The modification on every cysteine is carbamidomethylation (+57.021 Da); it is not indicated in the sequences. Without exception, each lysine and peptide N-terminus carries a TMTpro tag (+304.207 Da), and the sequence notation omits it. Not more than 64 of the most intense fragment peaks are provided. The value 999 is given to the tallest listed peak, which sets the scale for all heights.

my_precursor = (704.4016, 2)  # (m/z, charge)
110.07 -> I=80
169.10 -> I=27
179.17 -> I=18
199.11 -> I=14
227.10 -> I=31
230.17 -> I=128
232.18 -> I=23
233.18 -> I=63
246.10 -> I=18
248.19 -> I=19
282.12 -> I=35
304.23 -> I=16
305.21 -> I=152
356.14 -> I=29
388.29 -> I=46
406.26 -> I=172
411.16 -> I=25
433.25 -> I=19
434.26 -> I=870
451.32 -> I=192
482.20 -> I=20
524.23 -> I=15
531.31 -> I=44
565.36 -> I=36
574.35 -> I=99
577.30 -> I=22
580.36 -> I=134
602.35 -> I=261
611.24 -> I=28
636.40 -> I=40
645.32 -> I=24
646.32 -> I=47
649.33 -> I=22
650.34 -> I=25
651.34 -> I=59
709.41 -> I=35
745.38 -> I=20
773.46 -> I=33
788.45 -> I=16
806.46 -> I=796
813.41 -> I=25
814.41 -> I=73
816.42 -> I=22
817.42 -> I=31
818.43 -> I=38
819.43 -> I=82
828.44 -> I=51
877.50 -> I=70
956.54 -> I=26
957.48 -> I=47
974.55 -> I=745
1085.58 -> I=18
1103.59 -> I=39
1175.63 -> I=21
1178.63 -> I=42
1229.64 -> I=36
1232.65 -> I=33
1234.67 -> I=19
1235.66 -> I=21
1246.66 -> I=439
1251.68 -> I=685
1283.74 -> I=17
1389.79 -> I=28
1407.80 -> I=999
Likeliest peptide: EPAPEEK (99%)
Mods: only the fixed ones
Elemental formula: C50[13C]14H104N10[15N]4O20
Theoretical neutral mass: 1406.7902 Da
Precursor mass error: -1.1 ppm
Intensity explained: 66%
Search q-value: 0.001
Source protein: Calpastatin (CAST, A0A9F2R6E2)
Position in protein: 571-577
Matched peaks:
451.32,y1
580.36,y2
709.41,y3
806.46,y4
877.50,y5
974.55,y6
434.26,b1
531.31,b2
602.35,b3
828.44,b5
957.48,b6
788.45,y4-H2O
956.54,y6-H2O
406.26,a1
574.35,a3
1407.80,precursor
169.10,internal PA
199.11,internal PE-CO
227.10,internal PE
356.14,internal PEE
524.23,internal PAPEE
305.21,whole tag

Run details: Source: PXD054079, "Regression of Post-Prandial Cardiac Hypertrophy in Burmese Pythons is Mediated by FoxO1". The sample was sourced from Python bivittatus. The sample: material: heart ventricle tissue; mixed: pooled feeding timepoints (TMT multiplex). The proteins had been digested by trypsin. Spectrometer: Q Exactive HF-X. Fragments with a clear isotope pattern were recalculated as singly charged ions.